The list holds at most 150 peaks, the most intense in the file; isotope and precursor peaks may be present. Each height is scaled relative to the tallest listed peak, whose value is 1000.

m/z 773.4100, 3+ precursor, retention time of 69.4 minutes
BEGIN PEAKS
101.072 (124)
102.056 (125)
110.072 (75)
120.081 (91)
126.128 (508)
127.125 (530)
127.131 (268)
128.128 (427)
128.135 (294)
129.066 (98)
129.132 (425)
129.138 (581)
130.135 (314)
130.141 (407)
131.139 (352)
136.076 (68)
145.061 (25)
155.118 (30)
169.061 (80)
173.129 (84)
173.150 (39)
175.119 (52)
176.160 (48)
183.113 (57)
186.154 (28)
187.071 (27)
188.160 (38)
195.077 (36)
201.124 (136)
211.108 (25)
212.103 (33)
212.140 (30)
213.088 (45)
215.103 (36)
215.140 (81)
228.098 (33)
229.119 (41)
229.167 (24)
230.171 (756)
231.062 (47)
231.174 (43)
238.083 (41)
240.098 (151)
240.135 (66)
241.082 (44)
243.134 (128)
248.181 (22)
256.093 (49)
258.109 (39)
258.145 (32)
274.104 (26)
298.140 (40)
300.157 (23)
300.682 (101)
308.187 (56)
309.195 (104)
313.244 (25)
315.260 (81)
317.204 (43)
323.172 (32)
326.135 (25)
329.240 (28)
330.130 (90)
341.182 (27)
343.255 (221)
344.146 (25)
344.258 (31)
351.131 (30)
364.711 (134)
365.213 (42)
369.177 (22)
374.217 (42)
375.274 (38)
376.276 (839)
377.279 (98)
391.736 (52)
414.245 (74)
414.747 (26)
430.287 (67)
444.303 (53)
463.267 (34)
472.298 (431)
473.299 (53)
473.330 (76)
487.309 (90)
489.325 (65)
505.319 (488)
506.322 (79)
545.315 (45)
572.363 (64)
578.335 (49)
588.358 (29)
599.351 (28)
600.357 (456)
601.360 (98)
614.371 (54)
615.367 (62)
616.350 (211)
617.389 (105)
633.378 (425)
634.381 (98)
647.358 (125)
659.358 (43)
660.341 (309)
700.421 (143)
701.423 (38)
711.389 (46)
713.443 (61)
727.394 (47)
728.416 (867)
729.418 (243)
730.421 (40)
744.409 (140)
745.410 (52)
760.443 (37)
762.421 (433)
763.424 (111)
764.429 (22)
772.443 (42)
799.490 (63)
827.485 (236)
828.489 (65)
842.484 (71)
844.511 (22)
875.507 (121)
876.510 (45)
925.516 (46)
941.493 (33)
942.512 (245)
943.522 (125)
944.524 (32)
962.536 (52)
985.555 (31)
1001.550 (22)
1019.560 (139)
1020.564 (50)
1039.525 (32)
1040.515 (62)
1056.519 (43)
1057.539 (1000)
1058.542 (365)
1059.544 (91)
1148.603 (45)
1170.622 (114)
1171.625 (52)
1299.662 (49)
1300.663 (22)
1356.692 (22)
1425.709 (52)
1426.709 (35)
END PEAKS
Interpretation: (tmt)-LEQQVDDLEGSLEQEK(tmt) (high)
Mods: a TMT 6/10/11-plex tag on the N-terminus and a TMT 6/10/11-plex tag on K16
Formula: C93[13C]8H166N22[15N]2O37
Theoretical neutral mass: 2317.2055 Da
Precursor error: +1.2 ppm
Intensity explained: 83%
Cleavages seen: 15 of 15
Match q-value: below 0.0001
Residues the ladder does not order: none
Ions assigned:
Imm-Q 101.072
Imm-E 102.056
tag reporter 126.128
tag reporter 127.125
tag reporter 127.131
tag reporter 128.128
tag reporter 128.135
tag reporter 129.132
tag reporter 129.138
tag reporter 130.135
tag reporter 130.141
tag reporter 131.139
int(GS) 145.061
int(EG-18) 169.061
int(SL-28) 173.129
int(SL-18) 183.113
int(EG) 187.071
int(SL) 201.124
int(VD) 215.103
int(LE-28) 215.140
int(DL) 229.119
whole tag 230.171
int(DD) 231.062
whole tag iso1 231.174
int(EQ-18) 240.098
int(GSL-18) 240.135
int(LE) 243.134
int(EGS-18) 256.093
int(EQ) 258.109
int(GSL) 258.145
int(EGS) 274.104
int(LEG) 300.157
y3-18^2 308.187
a1 315.260
int(VDD) 330.130
b1 343.255
int(DDL) 344.146
b1 iso1 344.258
y1 376.276
y1 iso1 377.279
a2 444.303
b2 472.298
b2 iso1 473.299
y2-18 487.309
y2 505.319
y2 iso1 506.322
a3 572.363
b3 600.357
b3 iso1 601.360
y3-18 615.367
y3-17 616.350
y3 633.378
y3 iso1 634.381
a4 700.421
a4 iso1 701.423
b4-17 711.389
b4 728.416
b4 iso1 729.418
b4 iso2 730.421
y4-18 744.409
y4-18 iso1 745.410
y4 762.421
y4 iso1 763.424
y4 iso2 764.429
a5 799.490
b5 827.485
b5 iso1 828.489
y5 875.507
y5 iso1 876.510
b6 942.512
b6 iso1 943.522
b6 iso2 944.524
y6 962.536
y7-18 1001.550
y7 1019.560
y7 iso1 1020.564
b7-18 1039.525
b7-17 1040.515
b7 1057.539
b7 iso1 1058.542
b7 iso2 1059.544
y8 1148.603
b8 1170.622
b8 iso1 1171.625
b9 1299.662
b9 iso1 1300.663
b10 1356.692
b11-18 1425.709
b11-18 iso1 1426.709

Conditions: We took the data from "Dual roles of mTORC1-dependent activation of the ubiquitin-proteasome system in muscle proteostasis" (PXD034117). Material from Mus musculus was analysed. Sample details: material: skeletal muscle. Enzymatic digestion was performed using trypsin. What were the spectra measured on? Q Exactive HF.